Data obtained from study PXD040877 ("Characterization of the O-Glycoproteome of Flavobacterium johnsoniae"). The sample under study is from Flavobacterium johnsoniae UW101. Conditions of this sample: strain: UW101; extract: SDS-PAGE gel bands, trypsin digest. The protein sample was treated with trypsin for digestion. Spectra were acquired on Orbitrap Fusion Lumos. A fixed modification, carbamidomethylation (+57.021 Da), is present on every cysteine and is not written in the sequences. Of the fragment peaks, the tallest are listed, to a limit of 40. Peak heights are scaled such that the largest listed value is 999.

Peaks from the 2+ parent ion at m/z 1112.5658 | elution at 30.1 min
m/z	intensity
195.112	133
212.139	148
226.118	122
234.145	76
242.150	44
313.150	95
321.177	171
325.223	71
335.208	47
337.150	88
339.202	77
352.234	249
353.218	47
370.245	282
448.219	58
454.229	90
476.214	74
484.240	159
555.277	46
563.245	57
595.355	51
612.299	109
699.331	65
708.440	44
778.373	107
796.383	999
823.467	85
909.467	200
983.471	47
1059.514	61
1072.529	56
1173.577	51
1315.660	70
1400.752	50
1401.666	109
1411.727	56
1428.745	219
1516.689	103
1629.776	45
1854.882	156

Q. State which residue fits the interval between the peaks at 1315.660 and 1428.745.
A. The gap is 113.085, which matches leucine or isoleucine (L/I), residue mass 113.084.

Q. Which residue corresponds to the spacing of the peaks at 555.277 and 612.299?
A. The observed gap, 57.022, agrees with the residue mass of glycine (G), 57.021.

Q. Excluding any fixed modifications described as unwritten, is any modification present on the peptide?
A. No.

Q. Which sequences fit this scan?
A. KLQPQIDGGNTYLPSGAYSSK - 0.99

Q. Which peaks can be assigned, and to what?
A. 226.118 [internal QP], 234.145 [y2], 242.150 [internal LQ], 313.150 [internal PSGA], 321.177 [y3], 339.202 [internal LQP], 352.234 [b3-H2O], 353.218 [b3-NH3], 370.245 [b3], 454.229 [internal PQID], 476.214 [internal PSGAY], 484.240 [y4], 555.277 [y5], 563.245 [internal PSGAYS], 595.355 [b5], 612.299 [y6], 699.331 [y7], 708.440 [b6], 778.373 [y8-H2O], 796.383 [y8], 823.467 [b7], 909.467 [y9], 983.471 [y19-NH3²⁺], 1072.529 [y10], 1173.577 [y11], 1315.660 [b12], 1400.752 [a13], 1401.666 [y14], 1411.727 [b13-NH3], 1428.745 [b13], 1516.689 [y15], 1629.776 [y16], 1854.882 [y18]

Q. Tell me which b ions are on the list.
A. b3, b5, b6, b7, b12 and b13.

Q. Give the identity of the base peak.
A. Ion: y8. m/z: 796.383. Corresponds to the last 8 residues (PSGAYSSK), charge 1+.

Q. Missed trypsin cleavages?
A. missed=1; after K1.